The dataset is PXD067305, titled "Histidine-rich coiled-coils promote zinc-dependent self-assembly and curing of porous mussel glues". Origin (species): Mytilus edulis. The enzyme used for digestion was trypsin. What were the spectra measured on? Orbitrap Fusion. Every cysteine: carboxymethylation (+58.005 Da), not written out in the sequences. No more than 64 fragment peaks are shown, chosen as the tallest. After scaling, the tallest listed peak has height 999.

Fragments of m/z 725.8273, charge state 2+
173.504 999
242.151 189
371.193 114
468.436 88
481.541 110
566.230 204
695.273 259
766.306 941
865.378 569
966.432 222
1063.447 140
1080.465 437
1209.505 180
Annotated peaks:
- b3, 242.151
- b4, 371.193
- y4, 566.230
- y5, 695.273
- y6, 766.306
- y7, 865.378
- y8, 966.432
- y9-NH3, 1063.447
- y9, 1080.465
- y10, 1209.505
Call: AGLENTVAETECR
Assignment confidence: 95%
Elemental formula: C57H95N17O25S; Monoisotopic mass: 1449.6406 Da; Precursor mass error: -0.4 ppm; Intensity explained: 73%; Bond coverage: 7 of 12; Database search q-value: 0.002; Precursor neutral mass: 1449.640 Da